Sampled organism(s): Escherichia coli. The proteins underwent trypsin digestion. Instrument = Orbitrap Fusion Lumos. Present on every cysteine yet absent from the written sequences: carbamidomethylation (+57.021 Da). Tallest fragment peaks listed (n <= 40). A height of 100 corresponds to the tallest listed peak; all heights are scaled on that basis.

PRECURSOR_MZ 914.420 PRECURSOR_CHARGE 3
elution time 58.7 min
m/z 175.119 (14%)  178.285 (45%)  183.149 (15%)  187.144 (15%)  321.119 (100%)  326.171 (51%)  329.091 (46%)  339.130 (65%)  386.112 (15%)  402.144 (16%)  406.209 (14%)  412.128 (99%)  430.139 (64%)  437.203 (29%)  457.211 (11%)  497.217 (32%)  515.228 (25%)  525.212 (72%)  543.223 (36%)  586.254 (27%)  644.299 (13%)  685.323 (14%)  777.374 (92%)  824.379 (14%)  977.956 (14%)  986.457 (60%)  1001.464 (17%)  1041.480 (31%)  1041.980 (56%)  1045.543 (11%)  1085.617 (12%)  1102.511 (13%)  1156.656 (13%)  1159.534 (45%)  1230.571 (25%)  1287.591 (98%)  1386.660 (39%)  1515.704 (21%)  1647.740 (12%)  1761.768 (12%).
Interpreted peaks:
y1+ 175.12
int PLD 326.17
b3+ 329.09
a4+ 402.14
b4-H2O+ 412.13
b4+ 430.14
int PLDM 457.21
a5+ 515.23
b5-H2O+ 525.21
b5+ 543.22
int PLDME 586.25
y12++ 644.30
y13-NH3++ 685.32
y6+ 777.37
y18++ 986.46
y8+ 1001.46
y19-H2O++ 1041.48
y19-NH3++ 1041.98
y9+ 1102.51
y10+ 1159.53
y11+ 1230.57
y12+ 1287.59
y13+ 1386.66
y14+ 1515.70
y16+ 1761.77
ID: [Gln->pyro-Glu]-QGCTIVQPLDMEVGAGTSHPMTCLR (confidence 0.99)
PTMs: cyclisation to pyroglutamate on the N-terminus
Chemical formula: C113H185N33O38S4
Calculated mass: 2740.2441 Da
Bond coverage: 14 of 24
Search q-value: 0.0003
From protein: Glycine--tRNA ligase alpha subunit (glyQ, P67026)
Location: 23-47
Neutral mass: 2740.238 Da
Residues the ladder does not order: Q1-C3, V6-Q7, P8-L9, D10-M11, S18-H19, P20-L24